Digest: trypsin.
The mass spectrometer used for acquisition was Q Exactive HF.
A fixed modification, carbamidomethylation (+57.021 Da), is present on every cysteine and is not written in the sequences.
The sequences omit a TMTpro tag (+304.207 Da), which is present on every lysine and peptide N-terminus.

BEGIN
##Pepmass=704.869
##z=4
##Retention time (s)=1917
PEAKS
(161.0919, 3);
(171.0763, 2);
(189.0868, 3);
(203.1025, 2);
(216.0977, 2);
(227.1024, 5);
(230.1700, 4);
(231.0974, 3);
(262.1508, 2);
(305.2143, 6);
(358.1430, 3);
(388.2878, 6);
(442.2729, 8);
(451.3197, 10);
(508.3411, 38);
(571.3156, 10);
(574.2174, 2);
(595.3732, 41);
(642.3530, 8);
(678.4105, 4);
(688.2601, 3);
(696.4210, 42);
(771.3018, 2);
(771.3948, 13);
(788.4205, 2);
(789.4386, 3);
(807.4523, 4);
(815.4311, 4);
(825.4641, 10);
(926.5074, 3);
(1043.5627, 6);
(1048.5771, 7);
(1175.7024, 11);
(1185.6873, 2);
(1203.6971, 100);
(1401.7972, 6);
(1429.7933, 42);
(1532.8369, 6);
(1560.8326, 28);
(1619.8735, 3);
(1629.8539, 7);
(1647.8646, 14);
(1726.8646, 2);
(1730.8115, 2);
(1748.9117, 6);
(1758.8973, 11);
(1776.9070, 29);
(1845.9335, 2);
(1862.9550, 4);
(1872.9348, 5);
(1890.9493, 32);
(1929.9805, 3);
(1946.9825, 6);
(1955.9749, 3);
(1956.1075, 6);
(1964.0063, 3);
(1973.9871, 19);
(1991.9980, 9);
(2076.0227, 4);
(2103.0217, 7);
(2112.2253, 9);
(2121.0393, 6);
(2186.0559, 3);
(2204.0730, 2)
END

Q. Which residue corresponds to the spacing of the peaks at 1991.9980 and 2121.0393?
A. gap=129.0413; residue=glutamate (E); residue mass=129.0426

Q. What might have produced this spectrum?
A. {"HEAEKPEMSENTETSGK": 0.99}

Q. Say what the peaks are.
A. int(TS-CO) (161.0919), int(TS-H2O) (171.0763), int(TS) (189.0868), int(TE-CO) (203.1025), int(NT) (216.0977), int(PE) (227.1024), int(TE) (231.0974), cleaved tag (305.2143), int(PEM) (358.1430), b1 (442.2729), y1 (451.3197), y2 (508.3411), b2 (571.3156), int(PEMSE) (574.2174), y3 (595.3732), b3 (642.3530), y4-H2O (678.4105), int(PEMSEN) (688.2601), y4 (696.4210), b4 (771.3948), y5-H2O (807.4523), b9-H2O^2 (815.4311), y5 (825.4641), y6 (926.5074), a5 (1175.7024), b5-H2O (1185.6873), b5 (1203.6971), a7 (1401.7972), b7 (1429.7933), a8 (1532.8369), b8 (1560.8326), a9 (1619.8735), b9-H2O (1629.8539), b9 (1647.8646), a10 (1748.9117), b10-H2O (1758.8973), b10 (1776.9070), a11 (1862.9550), b11-H2O (1872.9348), b11 (1890.9493), a12 (1964.0063), b12-H2O (1973.9871), b12 (1991.9980), b13-H2O (2103.0217), b13 (2121.0393), b14-H2O (2204.0730)